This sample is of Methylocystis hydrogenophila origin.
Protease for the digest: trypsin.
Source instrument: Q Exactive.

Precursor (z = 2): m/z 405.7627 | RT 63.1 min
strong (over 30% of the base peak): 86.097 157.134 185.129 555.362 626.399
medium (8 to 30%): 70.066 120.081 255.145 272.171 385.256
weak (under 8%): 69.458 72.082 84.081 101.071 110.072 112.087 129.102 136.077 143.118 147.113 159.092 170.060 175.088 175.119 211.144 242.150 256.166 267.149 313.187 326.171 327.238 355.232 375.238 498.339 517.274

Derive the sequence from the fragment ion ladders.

A precursor at m/z 405.7627 with charge 2+ means a neutral mass of 809.511 Da.

y series, reading in from the C-terminus, initial value water plus a proton (19.018):
y1 175.119: +156.101 = R
y2 272.171: +97.052 = P
y3 385.256: +113.085 = L/I
y4 498.339: +113.083 = L/I
y5 555.362: +57.023 = G
y6 626.399: +71.037 = A
Taking the last y ion from MH+ leaves 184.12 = tentatively A + L/I, order unknown

b ladder from the N-terminus, baseline proton = 1.007:
b2 185.129: +184.122 = tentatively A + L/I, order unknown
b3 256.166: +71.037 = A
b4 313.187: +57.021 = G

The steps fix [184.122 Da]AGLLPR, where a mass stands for residues that they leave open. Any L could be I.

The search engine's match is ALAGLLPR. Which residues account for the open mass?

The gap of 184.122 is AL, calculated 184.121.
Whole peptide: calculated 809.512 Da, measured 809.511.

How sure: confident, 99%
Fragment matches: a2+ (157.134) | y6+ (626.399) | imm L/I (86.097) | b2+ (185.129) | y5+ (555.362) | y2-NH3+ (255.145) | y3+ (385.256) | y2+ (272.171) | imm P (70.066) | int LAG (242.150) | y1+ (175.119) | y4+ (498.339) | b3+ (256.166) | int LP (211.144) | b4+ (313.187) | imm R-NH3 (112.087) | int LAGL (355.232)